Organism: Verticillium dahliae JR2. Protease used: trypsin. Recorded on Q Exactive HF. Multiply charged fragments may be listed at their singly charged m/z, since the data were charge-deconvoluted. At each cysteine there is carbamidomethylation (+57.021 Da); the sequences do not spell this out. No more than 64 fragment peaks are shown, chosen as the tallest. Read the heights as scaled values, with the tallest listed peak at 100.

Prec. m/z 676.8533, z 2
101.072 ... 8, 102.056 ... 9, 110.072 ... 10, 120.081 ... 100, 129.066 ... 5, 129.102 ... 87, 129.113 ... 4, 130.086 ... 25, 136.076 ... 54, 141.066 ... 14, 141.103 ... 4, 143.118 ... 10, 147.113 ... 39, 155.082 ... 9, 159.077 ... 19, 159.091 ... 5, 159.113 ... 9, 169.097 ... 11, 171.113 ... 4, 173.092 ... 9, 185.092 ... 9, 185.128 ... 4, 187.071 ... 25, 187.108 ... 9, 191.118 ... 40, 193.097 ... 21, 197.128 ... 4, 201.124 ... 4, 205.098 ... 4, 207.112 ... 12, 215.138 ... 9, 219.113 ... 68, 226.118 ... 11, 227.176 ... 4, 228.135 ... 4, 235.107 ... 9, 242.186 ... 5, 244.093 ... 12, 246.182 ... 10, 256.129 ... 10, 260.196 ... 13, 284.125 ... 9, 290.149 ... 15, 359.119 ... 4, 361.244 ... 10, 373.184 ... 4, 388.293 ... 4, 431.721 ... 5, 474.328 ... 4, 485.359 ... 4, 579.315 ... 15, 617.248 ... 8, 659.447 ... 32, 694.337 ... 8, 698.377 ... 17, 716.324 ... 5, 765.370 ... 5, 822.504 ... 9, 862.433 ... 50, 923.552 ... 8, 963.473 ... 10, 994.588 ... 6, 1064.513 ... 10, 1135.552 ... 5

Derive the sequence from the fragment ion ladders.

The neutral mass is 1351.692 Da for the 2+ precursor at m/z 676.8533.

The y series goes from the C-terminus, and its starting value is water plus a proton (19.018):
y1 147.113: +128.095 = K
y2 260.196: +113.083 = L/I
y3 361.244: +101.048 = T
y4 474.328: +113.084 = L/I
y6 659.447: +185.119 = a gap consistent with G + K
y7 822.504: +163.057 = Y
y8 923.552: +101.048 = T
y9 994.588: +71.036 = A
From the end of the y ladder to the whole peptide (MH+): 358.11 = a gap that this step does not resolve

b ladder as read from the N-terminus, with a proton (1.007) as the base:
b 187.071: +186.064 = a gap consistent with W, or A + D, or E + G
b 244.093: +57.022 = G
b 359.119: +115.026 = D

The steps fix [gap 186.064]GDATY[gap 185.119]LTLK, where a mass stands for residues that they leave open. Mass does not tell L from I, so L stands for either.

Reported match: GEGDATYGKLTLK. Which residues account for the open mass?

186.064: GE, 186.064 by calculation
185.119: GK, 185.116 by calculation
Total: 1351.698 Da calculated, 1351.692 Da from the precursor.

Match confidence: confident
Fragment ions: 129.102 = y(1)-H2O; 136.076 = imm Y; 147.113 = y(1); 659.447 = y(6); 187.071 = b(2); 130.086 = y(1)-NH3; 159.077 = a(2); 260.196 = y(2); 244.093 = b(3); 361.244 = y(3); 822.504 = y(7); 102.056 = imm E; 923.552 = y(8); 994.588 = y(9); 242.186 = y(2)-H2O; 359.119 = b(4); 474.328 = y(4)